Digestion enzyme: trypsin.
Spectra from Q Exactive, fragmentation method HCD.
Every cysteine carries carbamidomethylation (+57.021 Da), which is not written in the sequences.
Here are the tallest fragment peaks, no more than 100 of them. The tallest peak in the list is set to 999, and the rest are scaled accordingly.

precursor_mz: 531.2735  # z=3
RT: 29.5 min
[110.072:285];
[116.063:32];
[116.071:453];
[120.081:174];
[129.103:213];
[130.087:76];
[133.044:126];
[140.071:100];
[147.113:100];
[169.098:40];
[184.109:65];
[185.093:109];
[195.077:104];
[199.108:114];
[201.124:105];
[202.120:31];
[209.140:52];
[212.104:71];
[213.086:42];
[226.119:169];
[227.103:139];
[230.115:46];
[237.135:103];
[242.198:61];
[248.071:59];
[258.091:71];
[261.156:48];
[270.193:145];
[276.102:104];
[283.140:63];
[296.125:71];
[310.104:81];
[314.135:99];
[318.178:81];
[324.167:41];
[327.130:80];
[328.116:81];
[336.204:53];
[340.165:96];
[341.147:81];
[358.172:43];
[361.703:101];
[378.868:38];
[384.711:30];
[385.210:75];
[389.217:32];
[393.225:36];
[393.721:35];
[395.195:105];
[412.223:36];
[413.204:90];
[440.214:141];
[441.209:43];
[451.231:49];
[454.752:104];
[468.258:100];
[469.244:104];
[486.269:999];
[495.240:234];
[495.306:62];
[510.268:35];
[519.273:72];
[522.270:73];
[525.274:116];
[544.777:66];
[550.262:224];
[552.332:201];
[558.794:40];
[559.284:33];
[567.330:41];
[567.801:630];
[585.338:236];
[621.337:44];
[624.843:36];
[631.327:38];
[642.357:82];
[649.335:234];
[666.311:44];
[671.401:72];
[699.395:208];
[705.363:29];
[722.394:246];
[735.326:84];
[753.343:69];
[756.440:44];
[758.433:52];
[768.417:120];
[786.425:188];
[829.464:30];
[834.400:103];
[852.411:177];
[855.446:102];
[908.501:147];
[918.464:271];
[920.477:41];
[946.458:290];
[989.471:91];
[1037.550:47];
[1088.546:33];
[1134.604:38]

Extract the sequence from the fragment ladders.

The precursor m/z of 531.2735 at charge 3+ translates to a neutral mass of 1590.799 Da.

y series, reading in from the C-terminus, initial value water plus a proton (19.018):
y1 147.113: +128.095 = K
y2 261.156: +114.043 = N
y3 318.178: +57.022 = G
y4 389.217: +71.039 = A
y5 486.269: +97.052 = P
y6 585.338: +99.069 = V
y7 722.394: +137.056 = H
y9 908.501: +186.107 = a gap, perhaps S + V
y10 1037.550: +129.049 = E
y11 1134.604: +97.054 = P
From the final y ion to the full peptide (MH+): 457.20 = a stretch that the mass alone does not identify

These singly charged ions give only part of the sequence: <457.20>PE<186.107>HVPAGNK.

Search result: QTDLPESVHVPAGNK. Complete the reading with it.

The gap of 457.20 is QTDL, calculated 457.217.
The gap of 186.107 is SV, calculated 186.100.
Calculated mass 1590.800 Da; observed 1590.799 Da.

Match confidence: 99%
Fragment matches: 147.11 is y1 +K, 261.16 is y2 +N, 318.18 is y3 +G, 389.22 is y4 +A, 486.27 is y5 +P, 585.34 is y6 +V, 722.39 is y7 +H, 361.70 is y7^2+, 908.50 is y9 +SV, 454.75 is y9^2+, 1037.55 is y10 +E, 519.27 is y10^2+, 1134.60 is y11 +P, 567.80 is y11^2+, 230.12 is b2 +QT, 129.10 is y1-H2O, 130.09 is y1-NH3, 469.24 is y5-NH3, 705.36 is y7-NH3, 510.27 is y10-H2O^2+, 558.79 is y11-H2O^2+, 559.28 is y11-NH3^2+, 212.10 is b2-H2O, 213.09 is b2-NH3, 327.13 is b3-H2O, 328.12 is b3-NH3, 440.21 is b4-H2O, 666.31 is b6-H2O, 753.34 is b7-H2O, 852.41 is b8-H2O, 989.47 is b9-H2O, 495.24 is b9-H2O^2+, 1088.55 is b10-H2O, 544.78 is b10-H2O^2+, 202.12 is a2, 525.27 is precursor-H2O^3+, 169.10 is int(PA), 199.11 is int(PE-CO), 209.14 is int(VH-CO), 226.12 is int(PAG), 227.10 is int(PE), 237.14 is int(VH), 296.13 is int(PES-H2O), 314.14 is int(PES), 324.17 is int(SVH), 336.20 is int(VHV), 340.17 is int(PAGN), 413.20 is int(PESV), 550.26 is int(PESVH), 649.34 is int(PESVHV), 110.07 is imm(H)